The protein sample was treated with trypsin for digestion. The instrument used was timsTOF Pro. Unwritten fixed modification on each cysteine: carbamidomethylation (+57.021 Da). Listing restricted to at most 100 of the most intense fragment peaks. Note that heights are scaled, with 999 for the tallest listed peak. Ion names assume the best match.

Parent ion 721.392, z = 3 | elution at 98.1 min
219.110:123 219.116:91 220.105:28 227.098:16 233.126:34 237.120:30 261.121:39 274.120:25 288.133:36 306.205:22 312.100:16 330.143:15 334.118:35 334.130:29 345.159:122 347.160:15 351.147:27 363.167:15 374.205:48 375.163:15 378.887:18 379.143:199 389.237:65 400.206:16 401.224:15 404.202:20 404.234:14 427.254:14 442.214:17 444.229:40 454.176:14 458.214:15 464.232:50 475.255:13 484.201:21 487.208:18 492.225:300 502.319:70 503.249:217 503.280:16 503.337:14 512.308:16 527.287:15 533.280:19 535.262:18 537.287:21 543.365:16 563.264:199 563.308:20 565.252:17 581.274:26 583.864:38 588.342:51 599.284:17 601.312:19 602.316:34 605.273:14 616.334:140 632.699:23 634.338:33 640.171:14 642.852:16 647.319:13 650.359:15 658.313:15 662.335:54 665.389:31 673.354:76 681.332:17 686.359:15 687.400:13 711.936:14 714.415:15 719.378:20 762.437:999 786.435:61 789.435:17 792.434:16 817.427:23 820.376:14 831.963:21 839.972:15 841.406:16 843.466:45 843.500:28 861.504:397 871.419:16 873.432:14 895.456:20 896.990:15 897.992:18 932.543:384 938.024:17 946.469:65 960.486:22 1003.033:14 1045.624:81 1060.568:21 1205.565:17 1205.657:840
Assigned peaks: 233.13 (int. PY-CO), 261.12 (int. PY), 274.12 (int. LC), 345.16 (int. CLA), 374.21 (int. PYI), 389.24 (y3), 444.23 (int. CLAV), 502.32 (y4), 503.25 (int. PYIE), 616.33 (int. PYIEI), 665.39 (y5), 762.44 (y6), 831.96 (y14^2), 843.50 (y7-H2O), 861.50 (y7), 932.54 (y8), 1045.62 (y9), 1205.66 (y10)
Likeliest peptide: APAPYDKTLCLAVPYIEIK (prob. 99%)
Elemental formula: C101H160N22O28S; Calculated monoisotopic mass: 2161.1493 Da; Backbone bonds with an ion: 9 of 18; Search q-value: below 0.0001; Measured neutral mass: 2161.154 Da